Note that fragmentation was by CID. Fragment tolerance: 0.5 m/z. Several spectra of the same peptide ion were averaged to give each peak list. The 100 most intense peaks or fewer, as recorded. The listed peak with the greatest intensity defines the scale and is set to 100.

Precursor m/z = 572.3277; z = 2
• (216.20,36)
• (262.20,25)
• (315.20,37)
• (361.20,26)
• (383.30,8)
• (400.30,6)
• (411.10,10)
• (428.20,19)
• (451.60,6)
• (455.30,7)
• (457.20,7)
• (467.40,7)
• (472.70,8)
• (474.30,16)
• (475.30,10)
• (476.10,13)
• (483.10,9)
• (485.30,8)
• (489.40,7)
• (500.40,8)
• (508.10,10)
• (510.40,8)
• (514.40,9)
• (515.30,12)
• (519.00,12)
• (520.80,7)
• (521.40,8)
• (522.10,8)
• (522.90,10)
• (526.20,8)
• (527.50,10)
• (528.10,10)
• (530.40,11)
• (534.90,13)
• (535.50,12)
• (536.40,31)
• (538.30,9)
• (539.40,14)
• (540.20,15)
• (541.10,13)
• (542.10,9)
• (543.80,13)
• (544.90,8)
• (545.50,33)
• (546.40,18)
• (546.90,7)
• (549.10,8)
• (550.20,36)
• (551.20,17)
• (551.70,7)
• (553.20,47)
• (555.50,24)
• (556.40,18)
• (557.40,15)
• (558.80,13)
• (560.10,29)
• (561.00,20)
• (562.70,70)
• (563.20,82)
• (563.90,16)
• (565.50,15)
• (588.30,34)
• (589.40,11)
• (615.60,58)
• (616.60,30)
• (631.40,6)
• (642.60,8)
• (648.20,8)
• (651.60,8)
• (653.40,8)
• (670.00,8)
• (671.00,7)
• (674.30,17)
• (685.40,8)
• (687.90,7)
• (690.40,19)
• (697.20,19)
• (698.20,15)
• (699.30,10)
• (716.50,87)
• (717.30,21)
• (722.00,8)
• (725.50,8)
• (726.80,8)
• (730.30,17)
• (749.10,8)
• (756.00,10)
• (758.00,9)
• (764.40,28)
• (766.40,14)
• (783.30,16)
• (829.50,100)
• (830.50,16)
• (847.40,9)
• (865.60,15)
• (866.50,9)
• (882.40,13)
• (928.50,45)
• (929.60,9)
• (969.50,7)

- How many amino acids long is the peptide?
  A total of 10 residues.

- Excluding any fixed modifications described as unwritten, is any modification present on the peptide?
  Nope.

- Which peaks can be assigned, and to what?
  262.20: y2+ +SR; 361.20: y3+ +V; 474.30: y4+ +L; 588.30: y5+ +N; 716.50: y6+ +Q; 829.50: y7+ +I; 928.50: y8+ +V; 216.20: b2+ +TN; 315.20: b3+ +V; 428.20: b4+ +I; 882.40: b8+; 969.50: b9+ +S; 457.20: y4-NH3+; 411.10: b4-NH3+; 538.30: b5-H2O+; 539.40: b5-NH3+; 653.40: b6-NH3+; 766.40: b7-NH3+; 400.30: a4+; 563.20: parent-H2O++; 589.40: y5+ isotope; 830.50: y7+ isotope; 929.60: y8+ isotope

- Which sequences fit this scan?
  {"TNVIQNLVSR": "99%"}